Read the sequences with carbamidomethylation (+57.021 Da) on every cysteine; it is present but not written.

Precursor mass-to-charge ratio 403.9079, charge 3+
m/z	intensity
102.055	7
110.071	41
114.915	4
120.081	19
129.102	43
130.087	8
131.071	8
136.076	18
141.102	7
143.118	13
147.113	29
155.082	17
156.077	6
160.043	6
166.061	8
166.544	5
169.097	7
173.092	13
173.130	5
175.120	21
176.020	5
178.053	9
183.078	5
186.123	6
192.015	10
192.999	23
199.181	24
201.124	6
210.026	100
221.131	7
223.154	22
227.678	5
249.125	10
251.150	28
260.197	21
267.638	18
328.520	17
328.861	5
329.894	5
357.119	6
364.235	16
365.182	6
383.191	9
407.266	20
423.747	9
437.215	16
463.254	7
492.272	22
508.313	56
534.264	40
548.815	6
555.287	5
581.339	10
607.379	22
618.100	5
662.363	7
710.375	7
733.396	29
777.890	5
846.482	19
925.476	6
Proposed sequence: ILHLAKPFDR - 0.99
Mods: none
Elemental formula: C57H92N16O13
Mass error: -0.9 ppm
Matched intensity: 32%
Bond coverage: 8 of 9
Organism: Saccharomyces cerevisiae
Measured neutral mass: 1208.702 Da
Order not shown by the fragments: F8-D9
Marked peaks: immonium H at 110.071; immonium F at 120.081; y1 at 175.120; a2 at 199.181; y4++ at 267.638; y8+++ at 328.520; b3 at 364.235; y7++ at 423.747; y3 at 437.215; y8++ at 492.272; y4 at 534.264; y9++ at 548.815; y5 at 662.363; y6 at 733.396; y7 at 846.482

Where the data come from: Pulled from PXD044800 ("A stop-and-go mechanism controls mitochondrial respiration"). Sample species: Saccharomyces cerevisiae. The sample was digested using trypsin. The instrument was Orbitrap Exploris 480.